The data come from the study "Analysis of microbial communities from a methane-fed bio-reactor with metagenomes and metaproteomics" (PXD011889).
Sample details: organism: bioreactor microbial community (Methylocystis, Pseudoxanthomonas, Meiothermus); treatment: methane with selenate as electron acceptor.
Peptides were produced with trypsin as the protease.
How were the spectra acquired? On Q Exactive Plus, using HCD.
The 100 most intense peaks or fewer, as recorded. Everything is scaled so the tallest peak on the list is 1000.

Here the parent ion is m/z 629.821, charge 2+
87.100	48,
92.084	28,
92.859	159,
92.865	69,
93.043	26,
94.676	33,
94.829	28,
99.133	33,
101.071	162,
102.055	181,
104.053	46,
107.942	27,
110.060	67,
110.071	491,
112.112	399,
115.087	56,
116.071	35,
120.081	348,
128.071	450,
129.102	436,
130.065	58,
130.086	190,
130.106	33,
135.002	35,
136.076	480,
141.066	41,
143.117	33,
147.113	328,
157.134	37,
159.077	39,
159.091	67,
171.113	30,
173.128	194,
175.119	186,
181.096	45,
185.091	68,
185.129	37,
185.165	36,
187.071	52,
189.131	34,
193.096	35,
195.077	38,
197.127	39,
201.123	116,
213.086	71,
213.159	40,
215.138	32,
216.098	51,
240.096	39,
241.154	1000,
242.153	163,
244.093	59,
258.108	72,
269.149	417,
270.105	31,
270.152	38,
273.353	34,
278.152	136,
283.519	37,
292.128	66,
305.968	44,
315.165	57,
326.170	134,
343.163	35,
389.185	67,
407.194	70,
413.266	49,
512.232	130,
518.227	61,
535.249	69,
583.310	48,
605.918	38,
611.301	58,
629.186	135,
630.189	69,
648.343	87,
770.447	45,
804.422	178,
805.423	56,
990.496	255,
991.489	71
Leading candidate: [Delta:H(2)C(2)]-LEGEGVLQEMK (confidence 0.90)
Calculated mass: 1257.6275 Da | Backbone bonds with an ion: 9 of 10 | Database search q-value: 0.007 | Neutral mass: 1257.627 Da
Ion assignments: a_2 (241.154), y_1-H2O (129.102), b_2 (269.149), a_1 (112.112), y_1 (147.113), y_9 (990.496), y_1-NH3 (130.086), imm(E) (102.055), y_7 (804.422), imm(Q) (101.071), y_2 (278.152), b_3 (326.170), b_5 (512.232), y_5 (648.343), internal-QE (258.108), y_3 (407.194), y_4 (535.249), y_3-H2O (389.185), y_4-NH3 (518.227), internal-GEG (244.093), b_6 (611.301), y_7 13C (805.423), internal-EG (187.071), a_6 (583.310), imm(M) (104.053), internal-VL (213.159), internal-QE-H2O (240.096), internal-EG-CO (159.077), b_2 13C (270.152), internal-VL-CO (185.165), y_1-H2O 13C (130.106)